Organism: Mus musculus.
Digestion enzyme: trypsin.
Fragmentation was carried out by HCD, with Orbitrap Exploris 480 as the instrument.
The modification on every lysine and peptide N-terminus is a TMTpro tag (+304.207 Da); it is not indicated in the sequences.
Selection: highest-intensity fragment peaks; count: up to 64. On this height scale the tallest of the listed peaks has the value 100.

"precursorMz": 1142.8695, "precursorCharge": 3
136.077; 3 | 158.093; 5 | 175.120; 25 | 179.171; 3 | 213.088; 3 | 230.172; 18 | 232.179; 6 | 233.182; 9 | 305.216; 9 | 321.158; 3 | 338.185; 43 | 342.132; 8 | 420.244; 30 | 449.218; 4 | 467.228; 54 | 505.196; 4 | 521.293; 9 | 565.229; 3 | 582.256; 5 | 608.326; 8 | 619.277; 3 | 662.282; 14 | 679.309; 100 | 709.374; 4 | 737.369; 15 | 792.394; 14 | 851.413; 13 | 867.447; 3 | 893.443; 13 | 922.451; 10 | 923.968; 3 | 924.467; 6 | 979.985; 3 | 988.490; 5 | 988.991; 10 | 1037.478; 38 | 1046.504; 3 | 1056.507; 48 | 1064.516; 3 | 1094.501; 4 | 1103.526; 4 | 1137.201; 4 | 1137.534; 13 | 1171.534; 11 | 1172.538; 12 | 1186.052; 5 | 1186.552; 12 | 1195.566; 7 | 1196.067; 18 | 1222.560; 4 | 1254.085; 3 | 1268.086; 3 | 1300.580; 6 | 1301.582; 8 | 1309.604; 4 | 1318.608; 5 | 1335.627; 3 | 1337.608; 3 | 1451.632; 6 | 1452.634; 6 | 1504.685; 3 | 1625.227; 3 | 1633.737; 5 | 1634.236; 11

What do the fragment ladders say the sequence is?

Taking the precursor at m/z 1142.8695 with its charge of 3+, we get a neutral mass of 3425.587 Da.

y ions in order from the C-terminus, measured from water plus a proton (19.018):
y1 175.120: +156.102 = R
y2 338.185: +163.065 = Y
y3 467.228: +129.043 = E
y4 582.256: +115.028 = D
y5 679.309: +97.053 = P
y6 792.394: +113.085 = L/I
y7 893.443: +101.049 = T
y8 1056.507: +163.064 = Y
y9 1171.534: +115.027 = D
y10 1300.580: +129.046 = E
The whole peptide (MH+) lies 2126.01 above the last y ion, matching a gap of unknown composition

Series: b; read from: N-terminus; start: a proton (1.007):
b1 420.244: +419.237 = D with the terminal +304.21
b2 521.293: +101.049 = T
b3 608.326: +87.033 = S
b4 737.369: +129.043 = E
b5 851.413: +114.044 = N
b6 922.451: +71.038 = A
b7 1037.478: +115.027 = D
b8 1094.501: +57.023 = G
b9 1222.560: +128.059 = Q
b11 1451.632: +229.072 = a gap that fits D + N (order open)

From b 1451.632, y 1300.580 and the neutral mass: 675.39 = a gap of unknown composition

Result: DTSENADGQ<229.072><675.39>EDYTLPDEYR, incomplete where a mass is shown. Mass does not tell L from I, so L stands for either.

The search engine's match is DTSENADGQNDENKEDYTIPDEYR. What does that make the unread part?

ND weighs 229.070, for the gap of 229.072.
ENK[TMTpro] weighs 675.388, for the gap of 675.39.
Its calculated mass is 3425.563 Da, and the precursor gives 3425.587.

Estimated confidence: 99%
Labelled peaks: y5 (679.31), y3 (467.23), y8 (1056.51), y2 (338.19), b7 (1037.48), b1 (420.24), y1 (175.12), y17++ 13C (1196.07), b4 (737.37), y6 (792.39), y5-NH3 (662.28), b5 (851.41), y7 (893.44), precursor-NH3+++ 13C (1137.53), y17-H2O++ (1186.55), y9 13C (1172.54), y9 (1171.53), y13++ 13C (988.99), b6 (922.45), intact tag (305.22), b2 (521.29), b3 (608.33), y10 13C (1301.58), int. PDE (342.13), y17++ (1195.57), y10 (1300.58), y12++ 13C (924.47), b11 13C (1452.63), b11 (1451.63), y1-NH3 (158.09), y13++ (988.49), b16++ (1186.05), y4 (582.26), b18-NH3++ (1309.60), b9 (1222.56), a4 (709.37), b8 (1094.50), y3-H2O (449.22), int. PDEY (505.20), precursor-NH3+++ (1137.20), y2-NH3 (321.16), int. PD (213.09), imm. Y (136.08), y12++ (923.97), y4-NH3 (565.23)